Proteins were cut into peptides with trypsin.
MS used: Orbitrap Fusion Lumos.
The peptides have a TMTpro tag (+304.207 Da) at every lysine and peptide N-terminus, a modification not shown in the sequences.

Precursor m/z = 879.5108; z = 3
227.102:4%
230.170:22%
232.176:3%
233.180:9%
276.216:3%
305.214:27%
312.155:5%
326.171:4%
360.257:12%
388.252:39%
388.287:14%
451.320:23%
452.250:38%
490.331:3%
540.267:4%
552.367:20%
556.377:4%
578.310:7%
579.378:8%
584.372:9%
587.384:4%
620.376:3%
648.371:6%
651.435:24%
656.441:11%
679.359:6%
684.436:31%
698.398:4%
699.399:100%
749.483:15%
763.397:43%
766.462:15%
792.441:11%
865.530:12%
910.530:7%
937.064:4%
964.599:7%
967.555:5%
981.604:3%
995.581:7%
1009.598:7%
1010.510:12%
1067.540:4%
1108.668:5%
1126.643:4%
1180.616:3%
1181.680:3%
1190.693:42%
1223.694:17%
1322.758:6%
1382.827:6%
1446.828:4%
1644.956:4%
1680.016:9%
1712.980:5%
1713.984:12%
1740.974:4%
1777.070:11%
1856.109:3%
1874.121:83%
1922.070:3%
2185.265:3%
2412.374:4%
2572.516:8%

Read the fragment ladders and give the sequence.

Given a precursor m/z of 879.5108 and a charge of 3+, the neutral mass equals 2635.511 Da.

Stepping through the y ions from the C-terminus, beginning from water plus a proton (19.018):
y1 451.320: +432.302 = K(+304.21)
y2 552.367: +101.047 = T
y3 651.435: +99.068 = V
y4 766.462: +115.027 = D
y5 865.530: +99.068 = V
y6 964.599: +99.069 = V
y8 1190.693: +226.094 = a gap that fits E + P (order open)
y10 1680.016: +489.323 = a gap that fits G + K(+304.21) (order open)
y11 1777.070: +97.054 = P
y12 1874.121: +97.051 = P
y? 2185.265: +311.144 = a gap, not read here
From the final y ion to the full peptide (MH+): 451.25 = M(+15.99) with the terminal +304.21

b series, reading in from the N-terminus, initial value a proton (1.007):
b1 452.250: +451.243 = M(+15.99) with the terminal +304.21
b3 648.371: +196.121 = a gap that fits P + V (order open)
b4 763.397: +115.026 = D
b? 1446.828: +683.431 = a gap, not read here

The steps fix M[Oxidation]<196.121>DPP<489.323><226.094>VVDVTK, where a mass stands for residues that they leave open.

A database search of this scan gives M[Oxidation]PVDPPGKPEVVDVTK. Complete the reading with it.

PV weighs 196.121, for the gap of 196.121.
GK[TMTpro] weighs 489.324, for the gap of 489.323.
PE weighs 226.095, for the gap of 226.094.
Its calculated mass is 2635.508 Da, and the precursor gives 2635.511.

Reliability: very strong, 99%
Peak labels:
b4-CH4SO: 699.399
y12: 1874.121
b4: 763.397
y8: 1190.693
b1: 452.250
int PPGK: 684.436
intact tag: 305.214
y3: 651.435
y1: 451.320
y2: 552.367
y4: 766.462
y5: 865.530
y11: 1777.070
y10: 1680.016
b3-CH4SO: 584.372
int PPGKPE: 910.530
y6: 964.599
b3: 648.371
b8-CH4SO: 1382.827
int PVD: 312.155
b8: 1446.828
int PGK: 587.384
int PEVVD: 540.267
int PEV: 326.171
int PE: 227.102
y12-H2O: 1856.109
a3: 620.376
y15: 2185.265
int GK: 490.331